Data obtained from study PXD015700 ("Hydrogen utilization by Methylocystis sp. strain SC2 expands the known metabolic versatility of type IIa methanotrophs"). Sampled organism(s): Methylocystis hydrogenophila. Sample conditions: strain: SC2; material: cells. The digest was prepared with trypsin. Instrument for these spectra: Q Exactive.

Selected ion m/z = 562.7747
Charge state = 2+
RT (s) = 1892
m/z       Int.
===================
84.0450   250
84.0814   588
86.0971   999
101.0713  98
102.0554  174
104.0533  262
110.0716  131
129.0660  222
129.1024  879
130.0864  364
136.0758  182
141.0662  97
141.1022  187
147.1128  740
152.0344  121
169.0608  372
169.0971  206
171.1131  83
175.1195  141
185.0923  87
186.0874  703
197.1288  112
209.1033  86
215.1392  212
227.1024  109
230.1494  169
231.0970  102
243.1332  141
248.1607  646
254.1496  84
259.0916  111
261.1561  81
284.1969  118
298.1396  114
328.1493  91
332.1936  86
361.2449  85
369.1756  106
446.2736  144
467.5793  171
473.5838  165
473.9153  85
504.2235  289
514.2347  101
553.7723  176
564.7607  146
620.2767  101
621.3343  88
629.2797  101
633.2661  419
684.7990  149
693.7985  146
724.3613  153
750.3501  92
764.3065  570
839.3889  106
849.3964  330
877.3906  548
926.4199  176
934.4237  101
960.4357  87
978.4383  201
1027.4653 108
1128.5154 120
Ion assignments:
- y1, 147.1128
- y2, 248.1607
- y3, 361.2449
- b4, 504.2235
- b5, 633.2661
- b6, 764.3065
- b7, 877.3906
- b8, 978.4383
- y1-H2O, 129.1024
- y1-NH3, 130.0864
- y2-H2O, 230.1494
- b8-H2O, 960.4357
- a7, 849.3964
- precursor-H2O 2+, 553.7723
- int(LT-H2O), 197.1288
- int(LT), 215.1392
- imm. E-H2O, 84.0450
- imm. K-NH3, 84.0814
- imm. L/I, 86.0971
- imm. E, 102.0554
- imm. M, 104.0533
Sequence: RTMDEMLTK - 99%
Modified residues: none
Molecular formula: C45H81N13O16S2
Calculated mass: 1123.5366 Da
Mass error: -1.5 ppm
Share of listed intensity explained: 57%
Cleavages seen: 5 of 8
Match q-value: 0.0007
Observed mass: 1123.535 Da
Stretches of unproven order: R1-D4